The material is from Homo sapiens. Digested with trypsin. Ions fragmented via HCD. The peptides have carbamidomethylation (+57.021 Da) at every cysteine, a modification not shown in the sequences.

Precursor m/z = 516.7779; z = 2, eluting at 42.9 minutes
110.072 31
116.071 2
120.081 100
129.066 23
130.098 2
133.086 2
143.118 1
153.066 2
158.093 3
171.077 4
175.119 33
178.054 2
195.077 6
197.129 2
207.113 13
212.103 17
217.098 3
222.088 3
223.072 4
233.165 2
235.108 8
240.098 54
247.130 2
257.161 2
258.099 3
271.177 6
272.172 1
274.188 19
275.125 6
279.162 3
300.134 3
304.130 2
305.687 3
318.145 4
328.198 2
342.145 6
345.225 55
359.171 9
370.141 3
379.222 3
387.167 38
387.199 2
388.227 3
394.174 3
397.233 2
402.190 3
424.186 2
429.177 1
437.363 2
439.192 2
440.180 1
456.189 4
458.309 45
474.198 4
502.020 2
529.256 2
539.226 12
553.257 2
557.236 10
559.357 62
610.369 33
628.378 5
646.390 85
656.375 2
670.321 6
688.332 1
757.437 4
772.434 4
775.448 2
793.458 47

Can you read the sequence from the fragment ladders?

From precursor m/z 516.7779 and charge 2+, the neutral mass comes to 1031.541 Da.

The y-ion series, read from the C-terminus, with a start of 19.018 (water plus a proton):
y1 175.119: +156.101 = R
y2 274.188: +99.069 = V
y3 345.225: +71.037 = A
y4 458.309: +113.084 = L/I
y5 559.357: +101.048 = T
y6 646.390: +87.033 = S
y7 793.458: +147.068 = F
Beyond the last y ion, up to the whole peptide (MH+): 239.09 = unidentified residues

Here is the b series, read from the N-terminus and starting from a proton (1.007):
b? 240.098: +239.091 = unidentified residues
b? 387.167: +147.069 = F
b? 474.198: +87.031 = S
b? 688.332: +214.134 = a mass that would fit L/I + T
Gap from the last b ion to MH+ - H2O: 326.21 = unidentified residues

What the steps support is [239.091 Da]FSTLAVR; they leave the rest open. I and L are not distinguished.

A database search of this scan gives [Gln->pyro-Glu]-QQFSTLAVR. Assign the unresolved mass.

239.091: [Gln->pyro-Glu]-QQ, 239.091 by calculation
Whole peptide: calculated 1031.540 Da, measured 1031.541.

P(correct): 99%
Matched peaks: 120.081: Imm-F | 158.093: y1-NH3 | 175.119: y1 | 207.113: internal FS-CO | 212.103: a2 | 217.098: internal FS-H2O | 222.088: b2-H2O | 223.072: b2-NH3 | 235.108: internal FS | 240.098: b2 | 257.161: y2-NH3 | 271.177: y5-H2O++ | 274.188: y2 | 328.198: y3-NH3 | 345.225: y3 | 359.171: a3 | 370.141: b3-NH3 | 387.167: b3 | 388.227: y7-H2O++ | 397.233: y7++ | 456.189: b4-H2O | 458.309: y4 | 474.198: b4 | 557.236: b5-H2O | 559.357: y5 | 628.378: y6-H2O | 646.390: y6 | 670.321: b6-H2O | 688.332: b6 | 775.448: y7-H2O | 793.458: y7